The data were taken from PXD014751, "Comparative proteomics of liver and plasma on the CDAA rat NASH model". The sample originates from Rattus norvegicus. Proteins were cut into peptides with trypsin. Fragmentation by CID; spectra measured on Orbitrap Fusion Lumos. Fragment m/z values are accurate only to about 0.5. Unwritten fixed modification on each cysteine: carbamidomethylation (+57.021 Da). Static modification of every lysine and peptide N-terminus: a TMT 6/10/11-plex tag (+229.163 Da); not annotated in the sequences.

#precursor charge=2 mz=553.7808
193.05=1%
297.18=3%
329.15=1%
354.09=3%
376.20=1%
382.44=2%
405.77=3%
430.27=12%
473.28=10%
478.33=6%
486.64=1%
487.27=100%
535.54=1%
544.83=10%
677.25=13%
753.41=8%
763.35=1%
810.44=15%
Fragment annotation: y2 +YD (297.18), y3 +G (354.09), y6 +PPE (677.25), b2 +VT (430.27), b5 +PPE (753.41), b6 +G (810.44), p-H2O(2+) (544.83)
Proposed peptides: {"VTPPEGYD": "99%"}
Chemical formula: C47[13C]4H76N9[15N]O17
Calculated monoisotopic mass: 1105.5494 Da
Matched intensity: 34%
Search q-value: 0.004
Species: Rattus norvegicus
Measured neutral mass: 1105.547 Da
Peptide ends: one end was not made by the enzyme
Order not fixed by the main ion series: V1-T2, P3-E5, Y7-D8